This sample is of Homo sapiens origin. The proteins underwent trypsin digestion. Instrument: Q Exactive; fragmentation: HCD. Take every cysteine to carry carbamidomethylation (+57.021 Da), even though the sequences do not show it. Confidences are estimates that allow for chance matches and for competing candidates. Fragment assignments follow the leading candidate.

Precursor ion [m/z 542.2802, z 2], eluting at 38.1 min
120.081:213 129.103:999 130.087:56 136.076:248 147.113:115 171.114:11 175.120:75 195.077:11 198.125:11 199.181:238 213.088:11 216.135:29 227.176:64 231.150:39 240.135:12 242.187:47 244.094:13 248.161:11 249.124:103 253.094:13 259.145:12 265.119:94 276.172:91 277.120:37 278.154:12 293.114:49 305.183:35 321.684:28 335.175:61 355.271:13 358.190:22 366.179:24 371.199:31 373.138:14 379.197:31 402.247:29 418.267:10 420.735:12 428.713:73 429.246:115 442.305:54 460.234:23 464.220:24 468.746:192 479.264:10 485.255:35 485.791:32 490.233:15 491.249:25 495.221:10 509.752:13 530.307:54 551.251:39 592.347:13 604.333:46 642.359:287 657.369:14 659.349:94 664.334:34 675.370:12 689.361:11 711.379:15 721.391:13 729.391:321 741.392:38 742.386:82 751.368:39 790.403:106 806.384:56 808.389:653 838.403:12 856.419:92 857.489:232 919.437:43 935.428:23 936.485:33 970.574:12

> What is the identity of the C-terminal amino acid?
Lysine [K].

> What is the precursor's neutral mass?
1082.546 Da = 2 × (m/z − 1.00728).

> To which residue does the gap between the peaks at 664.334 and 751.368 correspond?
A difference of 87.034 is observed; it matches serine (S), residue mass 87.032.

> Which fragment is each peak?
147.11 -> y1, 278.15 -> y2, 335.18 -> y3, 464.22 -> y4, 551.25 -> y5, 664.33 -> y6, 751.37 -> y7, 808.39 -> y8, 936.49 -> y9, 468.75 -> y9²⁺, 276.17 -> b2, 129.10 -> y1-H2O, 130.09 -> y1-NH3, 460.23 -> y9-NH3²⁺, 259.15 -> b2-NH3, 919.44 -> b9-H2O, 120.08 -> imm F

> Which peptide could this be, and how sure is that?
FKGSLSEGMK
Reliability: very high

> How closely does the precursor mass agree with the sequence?
Using the theoretical m/z of 542.2788, one obtains an error of +2.6 ppm.

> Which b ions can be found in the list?
b2.

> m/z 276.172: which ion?
m/z 276.172 is assigned as b2, that is, the first 2 residues (FK), charge 1+.